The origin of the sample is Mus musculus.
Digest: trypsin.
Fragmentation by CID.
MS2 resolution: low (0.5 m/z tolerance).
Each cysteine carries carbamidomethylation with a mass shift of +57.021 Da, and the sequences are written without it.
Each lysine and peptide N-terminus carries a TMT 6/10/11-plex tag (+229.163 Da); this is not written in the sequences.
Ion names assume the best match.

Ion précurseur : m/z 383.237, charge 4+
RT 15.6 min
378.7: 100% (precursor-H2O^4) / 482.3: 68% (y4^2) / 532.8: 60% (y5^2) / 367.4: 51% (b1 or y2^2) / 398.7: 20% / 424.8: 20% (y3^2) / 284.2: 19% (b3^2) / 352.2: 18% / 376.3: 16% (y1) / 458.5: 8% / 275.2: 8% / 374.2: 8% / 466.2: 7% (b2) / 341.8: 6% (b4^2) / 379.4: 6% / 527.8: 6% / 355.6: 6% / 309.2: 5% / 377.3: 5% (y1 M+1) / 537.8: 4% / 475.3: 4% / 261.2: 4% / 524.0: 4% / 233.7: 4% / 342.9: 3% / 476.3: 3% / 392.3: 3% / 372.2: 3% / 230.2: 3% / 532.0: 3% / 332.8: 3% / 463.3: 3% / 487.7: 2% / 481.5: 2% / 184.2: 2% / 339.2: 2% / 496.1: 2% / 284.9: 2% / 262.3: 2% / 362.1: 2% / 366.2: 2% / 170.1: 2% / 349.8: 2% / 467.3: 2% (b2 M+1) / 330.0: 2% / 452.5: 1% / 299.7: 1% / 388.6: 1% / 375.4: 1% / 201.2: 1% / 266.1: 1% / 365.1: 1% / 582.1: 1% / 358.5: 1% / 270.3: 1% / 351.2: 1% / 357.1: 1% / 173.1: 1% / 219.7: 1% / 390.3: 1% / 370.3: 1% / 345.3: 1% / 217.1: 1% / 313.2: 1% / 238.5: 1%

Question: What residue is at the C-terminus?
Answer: Lysine, i.e. K.

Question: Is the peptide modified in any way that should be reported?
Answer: None to report.

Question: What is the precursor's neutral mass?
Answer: That works out to 1528.919 Da: (m/z − 1.00728) × 4.

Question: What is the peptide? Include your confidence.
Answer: HVTDDKK - 99%

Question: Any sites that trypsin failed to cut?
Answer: n = 1; after K6.